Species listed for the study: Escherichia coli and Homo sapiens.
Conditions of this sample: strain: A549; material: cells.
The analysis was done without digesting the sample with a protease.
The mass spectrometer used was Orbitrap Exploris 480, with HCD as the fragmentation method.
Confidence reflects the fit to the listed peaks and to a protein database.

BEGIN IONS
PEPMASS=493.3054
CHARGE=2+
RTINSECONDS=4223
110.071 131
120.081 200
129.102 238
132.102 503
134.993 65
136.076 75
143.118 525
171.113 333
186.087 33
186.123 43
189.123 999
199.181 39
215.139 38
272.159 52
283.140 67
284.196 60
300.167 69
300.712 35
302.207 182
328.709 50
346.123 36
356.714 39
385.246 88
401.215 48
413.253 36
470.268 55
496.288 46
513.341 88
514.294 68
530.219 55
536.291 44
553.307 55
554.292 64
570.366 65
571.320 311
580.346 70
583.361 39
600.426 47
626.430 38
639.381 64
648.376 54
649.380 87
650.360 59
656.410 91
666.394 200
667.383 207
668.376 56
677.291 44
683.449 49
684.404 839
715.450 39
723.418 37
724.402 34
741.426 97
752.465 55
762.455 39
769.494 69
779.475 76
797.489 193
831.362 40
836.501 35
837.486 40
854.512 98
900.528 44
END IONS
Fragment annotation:
ion	m/z
y1+	132.102
y2+	189.123
y3+	302.207
b3+	300.167
b4+	401.215
b5+	514.294
b6+	571.320
b7+	684.404
b8+	797.489
b9+	854.512
y2-H2O+	171.113
y3-H2O+	284.196
b3-NH3+	283.140
b5-H2O+	496.288
b6-H2O+	553.307
b6-NH3+	554.292
b7-H2O+	666.394
b7-NH3+	667.383
b8-H2O+	779.475
b9-H2O+	836.501
b9-NH3+	837.486
a7+	656.410
a8+	769.494
internal-GK	186.123
internal-TL	215.139
internal-TLG	272.159
internal-TLGI	385.246
Putative peptide: NGKTLGILGL
Match confidence: 99%
Monoisotopic mass: 984.5968 Da; Error: -0.5 ppm; Share of listed intensity explained: 64%; Bonds covered: 7 of 9; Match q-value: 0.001; Organism: Homo sapiens; Precursor neutral mass: 984.596 Da; Residues whose order the peaks leave open: N1-K3